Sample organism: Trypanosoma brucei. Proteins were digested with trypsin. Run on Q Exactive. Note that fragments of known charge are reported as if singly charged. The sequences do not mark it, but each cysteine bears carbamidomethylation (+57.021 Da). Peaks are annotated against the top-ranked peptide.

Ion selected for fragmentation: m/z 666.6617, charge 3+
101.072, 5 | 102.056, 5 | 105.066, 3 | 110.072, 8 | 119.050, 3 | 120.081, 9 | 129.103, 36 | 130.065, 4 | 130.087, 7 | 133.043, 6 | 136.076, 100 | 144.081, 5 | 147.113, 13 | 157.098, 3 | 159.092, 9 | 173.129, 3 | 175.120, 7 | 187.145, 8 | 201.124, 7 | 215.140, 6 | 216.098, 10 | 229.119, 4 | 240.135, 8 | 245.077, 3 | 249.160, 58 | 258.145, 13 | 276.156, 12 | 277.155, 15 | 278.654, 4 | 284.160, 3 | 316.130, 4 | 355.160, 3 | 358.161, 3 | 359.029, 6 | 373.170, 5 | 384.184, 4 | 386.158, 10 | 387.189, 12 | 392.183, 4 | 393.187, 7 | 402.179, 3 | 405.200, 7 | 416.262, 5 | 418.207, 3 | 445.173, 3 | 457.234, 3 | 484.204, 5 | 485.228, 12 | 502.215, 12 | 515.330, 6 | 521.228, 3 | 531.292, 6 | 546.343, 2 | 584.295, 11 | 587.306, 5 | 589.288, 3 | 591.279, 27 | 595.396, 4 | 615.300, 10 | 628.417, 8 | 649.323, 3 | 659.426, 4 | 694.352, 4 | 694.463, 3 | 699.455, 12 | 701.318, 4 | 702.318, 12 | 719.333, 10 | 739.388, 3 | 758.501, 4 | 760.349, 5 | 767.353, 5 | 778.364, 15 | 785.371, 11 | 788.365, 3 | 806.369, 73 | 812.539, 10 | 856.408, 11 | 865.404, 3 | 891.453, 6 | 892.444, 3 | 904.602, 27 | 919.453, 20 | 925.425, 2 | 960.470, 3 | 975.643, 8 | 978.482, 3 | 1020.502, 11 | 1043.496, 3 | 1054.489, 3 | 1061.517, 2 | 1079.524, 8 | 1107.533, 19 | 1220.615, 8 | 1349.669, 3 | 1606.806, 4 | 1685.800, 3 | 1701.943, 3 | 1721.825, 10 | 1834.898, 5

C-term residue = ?
Lysine, i.e. K.

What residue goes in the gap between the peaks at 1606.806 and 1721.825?
Gap of 115.019 observed, consistent with residue mass 115.027 for aspartate (D).

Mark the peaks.
y(1) (147.113), y(2) (276.156), y(3) (405.200), y(4) (591.279), y(5) (719.333), y(6) (806.369), y(7) (919.453), y(8) (1020.502), y(9) (1107.533), y(10) (1220.615), y(11) (1349.669), y(12) 2+ (739.388), y(13) (1606.806), y(14) (1721.825), y(15) (1834.898), b(2) (277.155), b(3) (392.183), b(4) (521.228), b(5) (649.323), b(6) (778.364), b(7) (891.453), b(8) (978.482), b(9) (1079.524), y(1)-H2O (129.103), y(1)-NH3 (130.087), y(2)-H2O (258.145), y(3)-H2O (387.189), y(5)-NH3 (702.318), y(6)-H2O (788.365), b(6)-H2O (760.349), b(8)-H2O (960.470), b(9)-H2O (1061.517), a(2) (249.160), internal IS-CO (173.129), internal TL-CO (187.145), internal IS (201.124), internal TL (215.140), internal SQ (216.098), internal LD (229.119), internal DE (245.077), internal WE (316.130), internal DEK-H2O (355.160), internal LDE (358.161), internal DEK (373.170), internal SQW (402.179), internal WEE (445.173), internal DEKE (502.215), imm(Q) (101.072), imm(E) (102.056), imm(Y) (136.076), imm(W) (159.092)

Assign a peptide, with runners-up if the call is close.
YLDEKEISTLSQWEEK
Confidence: secure, 99%
Alternative assignments: none in contention

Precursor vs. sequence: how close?
The computed m/z is 666.6616; the error is therefore +0.2 ppm.

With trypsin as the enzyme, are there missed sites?
Yes; the enzyme missed 1, after K5.